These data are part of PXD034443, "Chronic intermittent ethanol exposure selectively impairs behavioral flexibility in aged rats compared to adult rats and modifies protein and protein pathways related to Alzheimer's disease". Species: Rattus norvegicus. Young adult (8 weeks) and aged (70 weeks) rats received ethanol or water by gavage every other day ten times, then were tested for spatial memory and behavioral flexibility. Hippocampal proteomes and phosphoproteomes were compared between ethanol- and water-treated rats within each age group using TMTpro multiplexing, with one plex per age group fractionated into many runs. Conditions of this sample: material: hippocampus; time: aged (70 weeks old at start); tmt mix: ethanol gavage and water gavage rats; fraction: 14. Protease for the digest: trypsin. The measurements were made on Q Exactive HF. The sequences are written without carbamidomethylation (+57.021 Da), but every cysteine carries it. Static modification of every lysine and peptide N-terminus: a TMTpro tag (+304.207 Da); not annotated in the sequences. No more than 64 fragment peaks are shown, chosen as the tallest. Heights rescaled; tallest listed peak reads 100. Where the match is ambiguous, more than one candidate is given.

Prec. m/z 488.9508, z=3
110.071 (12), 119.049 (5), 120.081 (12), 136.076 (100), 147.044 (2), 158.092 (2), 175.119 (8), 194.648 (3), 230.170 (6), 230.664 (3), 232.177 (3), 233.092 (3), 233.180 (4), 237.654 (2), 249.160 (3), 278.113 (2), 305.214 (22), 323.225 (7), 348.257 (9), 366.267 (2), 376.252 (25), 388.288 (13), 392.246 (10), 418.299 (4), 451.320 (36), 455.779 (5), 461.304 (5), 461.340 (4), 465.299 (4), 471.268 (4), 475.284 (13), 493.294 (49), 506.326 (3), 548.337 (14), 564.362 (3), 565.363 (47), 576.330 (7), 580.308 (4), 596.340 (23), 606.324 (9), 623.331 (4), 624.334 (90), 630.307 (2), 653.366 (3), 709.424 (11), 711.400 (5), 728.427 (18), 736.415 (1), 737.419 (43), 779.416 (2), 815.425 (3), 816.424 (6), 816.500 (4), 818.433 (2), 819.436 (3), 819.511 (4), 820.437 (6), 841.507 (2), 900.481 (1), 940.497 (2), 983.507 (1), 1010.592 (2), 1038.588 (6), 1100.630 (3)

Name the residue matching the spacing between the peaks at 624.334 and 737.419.
Subtraction gives 113.085, which matches the residue mass of leucine or isoleucine (L/I) (113.084).

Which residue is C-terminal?
The residue is lysine (K).

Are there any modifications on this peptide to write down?
The answer is no.

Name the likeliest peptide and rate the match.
{"STMLYNK": 0.99}

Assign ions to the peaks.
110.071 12 unassigned
119.049 5 unassigned
120.081 12 unassigned
136.076 100 imm Y
147.044 2 unassigned
158.092 2 unassigned
175.119 8 unassigned
194.648 3 unassigned
230.170 6 unassigned
230.664 3 unassigned
232.177 3 unassigned
233.092 3 unassigned
233.180 4 unassigned
237.654 2 unassigned
249.160 3 unassigned
278.113 2 internal YN
305.214 22 whole tag
323.225 7 unassigned
348.257 9 unassigned
366.267 2 unassigned
376.252 25 unassigned
388.288 13 unassigned
392.246 10 b1
418.299 4 unassigned
451.320 36 y1
455.779 5 unassigned
461.304 5 unassigned
461.340 4 unassigned
465.299 4 a2
471.268 4 unassigned
475.284 13 b2-H2O
493.294 49 b2
506.326 3 unassigned
548.337 14 y2-NH3
564.362 3 unassigned
565.363 47 y2
576.330 7 unassigned
580.308 4 unassigned
596.340 23 a3
606.324 9 b3-H2O
623.331 4 unassigned
624.334 90 b3
630.307 2 unassigned
653.366 3 unassigned
709.424 11 a4
711.400 5 y3-NH3
728.427 18 y3
736.415 1 unassigned
737.419 43 b4
779.416 2 unassigned
815.425 3 unassigned
816.424 6 unassigned
816.500 4 unassigned
818.433 2 unassigned
819.436 3 unassigned
819.511 4 unassigned
820.437 6 unassigned
841.507 2 y4
900.481 1 b5
940.497 2 unassigned
983.507 1 unassigned
1010.592 2 unassigned
1038.588 6 unassigned
1100.630 3 unassigned